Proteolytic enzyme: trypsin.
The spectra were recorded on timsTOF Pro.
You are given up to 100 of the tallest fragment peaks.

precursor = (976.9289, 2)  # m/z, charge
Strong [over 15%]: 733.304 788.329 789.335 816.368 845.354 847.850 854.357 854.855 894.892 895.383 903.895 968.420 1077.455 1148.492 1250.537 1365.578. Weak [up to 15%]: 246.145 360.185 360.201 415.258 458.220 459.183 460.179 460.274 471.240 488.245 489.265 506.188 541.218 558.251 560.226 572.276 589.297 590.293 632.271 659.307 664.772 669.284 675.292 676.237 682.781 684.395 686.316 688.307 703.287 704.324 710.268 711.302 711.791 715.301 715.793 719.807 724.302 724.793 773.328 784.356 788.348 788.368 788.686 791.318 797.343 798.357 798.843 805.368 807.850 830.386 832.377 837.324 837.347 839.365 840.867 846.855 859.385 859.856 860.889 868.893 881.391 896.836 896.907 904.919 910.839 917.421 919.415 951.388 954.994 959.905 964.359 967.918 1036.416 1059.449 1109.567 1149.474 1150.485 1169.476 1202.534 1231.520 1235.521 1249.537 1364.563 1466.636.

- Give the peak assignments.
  {"246.145": "y2 +VQ", "360.185": "y3 +N", "488.245": "y4 +Q", "589.297": "y5 +T", "704.324": "y6 +D", "805.368": "y7 +T", "1036.416": "y9 +C(cam)A", "703.287": "b5", "816.368": "b6 +L", "917.421": "b7 +T", "1077.455": "b8 +C(cam)", "1148.492": "b9 +A", "1249.537": "b10 +T", "1364.563": "b11 +D", "682.781": "b11++", "733.304": "b12++ +T", "797.343": "b13++ +Q", "854.357": "b14++ +N", "903.895": "b15++ +V", "572.276": "y5-NH3", "686.316": "y6-H2O", "788.348": "y7-NH3", "859.385": "y8-NH3", "846.855": "y14-H2O++", "798.357": "b6-H2O", "1059.449": "b8-H2O", "1231.520": "b10-H2O", "724.302": "b12-H2O++", "788.329": "b13-H2O++", "845.354": "b14-H2O++", "894.892": "b15-H2O++", "895.383": "b15-NH3++", "675.292": "a5", "967.918": "prec-H2O++", "968.420": "prec-NH3++", "459.183": "int. DTQN", "854.855": "b14++ 13C", "1365.578": "b11 13C"}

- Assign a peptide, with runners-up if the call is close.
  EIYC(cam)HLTC(cam)ATDTQNVQ
P(correct): 99%

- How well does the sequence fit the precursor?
  The computed m/z is 976.9275; the error is therefore +1.5 ppm.

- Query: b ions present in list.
  b5, b6, b7, b8, b9, b10, b11, b12, b13, b14 and b15.

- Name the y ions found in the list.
  y2, y3, y4, y5, y6, y7 and y9.

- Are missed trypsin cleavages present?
  The peptide contains none.